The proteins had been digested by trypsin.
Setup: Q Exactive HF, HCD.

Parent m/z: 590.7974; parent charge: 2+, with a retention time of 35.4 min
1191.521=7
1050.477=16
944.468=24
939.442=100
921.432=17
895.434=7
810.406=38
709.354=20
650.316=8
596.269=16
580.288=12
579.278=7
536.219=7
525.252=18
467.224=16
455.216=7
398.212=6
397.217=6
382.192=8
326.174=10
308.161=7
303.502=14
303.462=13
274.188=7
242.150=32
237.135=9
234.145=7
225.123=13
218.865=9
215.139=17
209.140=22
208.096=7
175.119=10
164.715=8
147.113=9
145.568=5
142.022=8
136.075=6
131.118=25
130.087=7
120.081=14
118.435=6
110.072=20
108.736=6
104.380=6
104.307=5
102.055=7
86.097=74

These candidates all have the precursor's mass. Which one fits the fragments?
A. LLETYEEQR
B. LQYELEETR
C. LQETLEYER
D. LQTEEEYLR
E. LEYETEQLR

The peptide is LQETLEYER (C). Matched b and y ions stand at 1 for A, 3 for B, 7 for C, 4 for D and 1 for E.

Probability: 99%
Fragment assignments: 86.097 immonium L/I, 102.055 immonium E, 136.075 immonium Y, 175.119 y1, 215.139 int. TL, 225.123 b2-NH3, 242.150 b2, 455.216 b4-NH3, 467.224 y3, 525.252 y8-H2O++, 596.269 y4, 709.354 y5, 810.406 y6, 921.432 y7-H2O, 939.442 y7, 1050.477 y8-NH3